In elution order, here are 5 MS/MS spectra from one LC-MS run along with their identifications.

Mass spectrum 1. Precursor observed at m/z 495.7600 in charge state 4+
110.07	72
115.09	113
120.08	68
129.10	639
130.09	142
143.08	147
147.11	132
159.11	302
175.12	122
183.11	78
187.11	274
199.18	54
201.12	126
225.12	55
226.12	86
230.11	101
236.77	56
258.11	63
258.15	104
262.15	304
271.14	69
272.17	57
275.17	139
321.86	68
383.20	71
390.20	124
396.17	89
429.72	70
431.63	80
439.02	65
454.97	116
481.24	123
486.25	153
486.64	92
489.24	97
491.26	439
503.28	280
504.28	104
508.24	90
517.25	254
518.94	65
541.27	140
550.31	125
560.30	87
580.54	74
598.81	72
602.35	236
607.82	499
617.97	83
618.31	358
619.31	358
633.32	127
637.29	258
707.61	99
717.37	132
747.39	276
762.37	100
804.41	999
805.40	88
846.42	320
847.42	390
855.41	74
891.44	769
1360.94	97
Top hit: [+43.0058]-VYELQASRVSSDVIDQK
Probability: 0.90
Calculated monoisotopic mass: 1978.9960 Da
Error: +7.5 ppm
Ions assigned:
110.07	72	?
115.09	113	a1
120.08	68	?
129.10	639	y1-H2O
130.09	142	y1-NH3
143.08	147	b1
147.11	132	y1
159.11	302	?
175.12	122	?
183.11	78	?
187.11	274	?
199.18	54	?
201.12	126	?
225.12	55	?
226.12	86	?
230.11	101	?
236.77	56	?
258.11	63	?
258.15	104	y2-NH3
262.15	304	?
271.14	69	?
272.17	57	?
275.17	139	y2
321.86	68	?
383.20	71	?
390.20	124	y3
396.17	89	?
429.72	70	?
431.63	80	?
439.02	65	?
454.97	116	?
481.24	123	?
486.25	153	y4-NH3
486.64	92	?
489.24	97	?
491.26	439	?
503.28	280	y4
504.28	104	?
508.24	90	?
517.25	254	?
518.94	65	?
541.27	140	?
550.31	125	?
560.30	87	?
580.54	74	?
598.81	72	?
602.35	236	y5
607.82	499	?
617.97	83	?
618.31	358	?
619.31	358	?
633.32	127	?
637.29	258	?
707.61	99	?
717.37	132	y6
747.39	276	?
762.37	100	?
804.41	999	y7
805.40	88	?
846.42	320	?
847.42	390	?
855.41	74	?
891.44	769	y8
1360.94	97	?

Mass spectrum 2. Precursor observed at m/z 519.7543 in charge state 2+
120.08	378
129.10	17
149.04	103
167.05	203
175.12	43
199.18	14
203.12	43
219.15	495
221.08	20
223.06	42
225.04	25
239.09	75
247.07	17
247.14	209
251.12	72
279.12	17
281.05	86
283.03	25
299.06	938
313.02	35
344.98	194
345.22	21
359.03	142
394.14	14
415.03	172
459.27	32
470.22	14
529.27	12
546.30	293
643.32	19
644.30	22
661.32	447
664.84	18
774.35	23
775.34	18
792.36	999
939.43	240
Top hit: VFMDSNGIR
Probability: 0.99
Calculated monoisotopic mass: 1037.4964 Da
Error: -2.3 ppm
Ions assigned:
120.08	378	F immonium
129.10	17	?
149.04	103	?
167.05	203	?
175.12	43	y1
199.18	14	?
203.12	43	?
219.15	495	a2
221.08	20	?
223.06	42	?
225.04	25	?
239.09	75	?
247.07	17	internal MD
247.14	209	b2
251.12	72	internal FM-CO
279.12	17	internal FM
281.05	86	?
283.03	25	?
299.06	938	?
313.02	35	?
344.98	194	?
345.22	21	y3
359.03	142	?
394.14	14	internal FMD
415.03	172	?
459.27	32	y4
470.22	14	y8^2+
529.27	12	y5-NH3
546.30	293	y5
643.32	19	y6-H2O
644.30	22	y6-NH3
661.32	447	y6
664.84	18	?
774.35	23	y7-H2O
775.34	18	y7-NH3
792.36	999	y7
939.43	240	y8

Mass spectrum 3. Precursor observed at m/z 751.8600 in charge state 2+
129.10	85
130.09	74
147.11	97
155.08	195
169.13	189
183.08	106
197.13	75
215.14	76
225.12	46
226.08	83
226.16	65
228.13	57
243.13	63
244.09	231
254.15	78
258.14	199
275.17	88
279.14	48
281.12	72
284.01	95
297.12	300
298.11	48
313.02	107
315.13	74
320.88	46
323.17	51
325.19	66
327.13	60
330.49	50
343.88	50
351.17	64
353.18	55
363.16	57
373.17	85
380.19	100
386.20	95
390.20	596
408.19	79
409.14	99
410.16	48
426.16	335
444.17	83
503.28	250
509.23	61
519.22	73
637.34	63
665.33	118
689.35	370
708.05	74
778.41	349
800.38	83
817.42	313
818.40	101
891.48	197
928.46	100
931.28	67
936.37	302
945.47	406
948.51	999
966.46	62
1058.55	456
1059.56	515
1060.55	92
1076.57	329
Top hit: EANELQQWINEK with an M+1 precursor
Probability: 0.90
Calculated monoisotopic mass: 1500.7209 Da
Ions assigned:
129.10	85	y1-H2O
130.09	74	y1-NH3
147.11	97	y1
155.08	195	?
169.13	189	?
183.08	106	b2-H2O
197.13	75	?
215.14	76	?
225.12	46	?
226.08	83	?
226.16	65	?
228.13	57	?
243.13	63	?
244.09	231	?
254.15	78	?
258.14	199	y2-H2O
275.17	88	?
279.14	48	?
281.12	72	?
284.01	95	?
297.12	300	b3-H2O
298.11	48	b3-NH3
313.02	107	?
315.13	74	b3
320.88	46	?
323.17	51	?
325.19	66	?
327.13	60	?
330.49	50	?
343.88	50	?
351.17	64	?
353.18	55	?
363.16	57	?
373.17	85	y3-NH3
380.19	100	?
386.20	95	?
390.20	596	y3
408.19	79	?
409.14	99	?
410.16	48	?
426.16	335	b4-H2O
444.17	83	b4
503.28	250	y4
509.23	61	?
519.22	73	?
637.34	63	?
665.33	118	?
689.35	370	y5
708.05	74	?
778.41	349	?
800.38	83	y6-NH3
817.42	313	y6
818.40	101	?
891.48	197	?
928.46	100	y7-NH3
931.28	67	?
936.37	302	?
945.47	406	y7
948.51	999	?
966.46	62	?
1058.55	456	y8
1059.56	515	y8 13C
1060.55	92	?
1076.57	329	?

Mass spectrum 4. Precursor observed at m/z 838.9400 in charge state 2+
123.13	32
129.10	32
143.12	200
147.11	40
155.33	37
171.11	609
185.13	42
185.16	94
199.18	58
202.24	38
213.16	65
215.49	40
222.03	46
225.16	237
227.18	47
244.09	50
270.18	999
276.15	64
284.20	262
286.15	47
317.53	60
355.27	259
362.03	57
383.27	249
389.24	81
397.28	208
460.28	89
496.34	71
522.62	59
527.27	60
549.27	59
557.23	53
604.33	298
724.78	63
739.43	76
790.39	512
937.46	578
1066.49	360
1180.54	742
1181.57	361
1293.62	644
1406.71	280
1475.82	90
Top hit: VAVILNEFGEGSALEK with an M+1 precursor
Probability: 0.90
Calculated monoisotopic mass: 1674.8829 Da
Ions assigned:
123.13	32	?
129.10	32	y1-H2O
143.12	200	a2
147.11	40	y1
155.33	37	?
171.11	609	b2
185.13	42	internal AL
185.16	94	internal VI-CO
199.18	58	internal IL-CO
202.24	38	?
213.16	65	internal VI
215.49	40	?
222.03	46	?
225.16	237	?
227.18	47	internal IL
244.09	50	internal NE
270.18	999	b3
276.15	64	y2
284.20	262	internal AVI
286.15	47	?
317.53	60	?
355.27	259	a4
362.03	57	?
383.27	249	b4
389.24	81	y3
397.28	208	internal AVIL
460.28	89	y4
496.34	71	b5
522.62	59	?
527.27	60	?
549.27	59	?
557.23	53	?
604.33	298	y6
724.78	63	?
739.43	76	b7
790.39	512	y8
937.46	578	y9
1066.49	360	y10
1180.54	742	y11
1181.57	361	?
1293.62	644	y12
1406.71	280	y13
1475.82	90	?

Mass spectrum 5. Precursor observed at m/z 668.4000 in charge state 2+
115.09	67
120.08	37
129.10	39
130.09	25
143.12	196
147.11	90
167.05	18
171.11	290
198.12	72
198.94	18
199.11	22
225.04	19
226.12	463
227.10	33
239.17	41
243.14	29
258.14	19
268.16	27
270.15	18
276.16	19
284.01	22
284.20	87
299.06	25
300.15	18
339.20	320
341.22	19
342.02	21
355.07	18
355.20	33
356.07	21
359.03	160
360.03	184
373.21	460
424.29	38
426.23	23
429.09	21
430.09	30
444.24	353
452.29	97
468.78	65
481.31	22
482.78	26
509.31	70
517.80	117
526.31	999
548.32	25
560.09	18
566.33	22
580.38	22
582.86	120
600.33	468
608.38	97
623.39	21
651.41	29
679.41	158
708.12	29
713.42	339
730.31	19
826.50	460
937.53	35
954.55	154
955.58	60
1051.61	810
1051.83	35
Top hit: GLLPQLLGVAPEK with an M+1 precursor
Probability: 0.90
Calculated monoisotopic mass: 1333.7969 Da
Ions assigned:
115.09	67	?
120.08	37	?
129.10	39	y1-H2O
130.09	25	y1-NH3
143.12	196	a2
147.11	90	y1
167.05	18	?
171.11	290	b2
198.12	72	internal PQ-CO
198.94	18	?
199.11	22	internal PE-CO
225.04	19	?
226.12	463	internal PQ
227.10	33	internal PE
239.17	41	?
243.14	29	?
258.14	19	y2-H2O
268.16	27	internal VAP
270.15	18	?
276.16	19	y2
284.01	22	?
284.20	87	b3
299.06	25	?
300.15	18	?
339.20	320	internal LPQ
341.22	19	internal LGVA
342.02	21	?
355.07	18	?
355.20	33	y3-H2O
356.07	21	?
359.03	160	?
360.03	184	?
373.21	460	y3
424.29	38	?
426.23	23	y4-H2O
429.09	21	?
430.09	30	?
444.24	353	y4
452.29	97	internal LLPQ
468.78	65	y9-H2O^2+
481.31	22	a5
482.78	26	?
509.31	70	b5
517.80	117	y10-NH3^2+
526.31	999	y10^2+
548.32	25	?
560.09	18	?
566.33	22	?
580.38	22	?
582.86	120	y11^2+
600.33	468	y6
608.38	97	?
623.39	21	?
651.41	29	?
679.41	158	?
708.12	29	?
713.42	339	y7
730.31	19	?
826.50	460	y8
937.53	35	y9-NH3
954.55	154	y9
955.58	60	?
1051.61	810	y10
1051.83	35	?

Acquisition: The sample was sourced from Homo sapiens. Protease used: trypsin. Acquired with HCD fragmentation.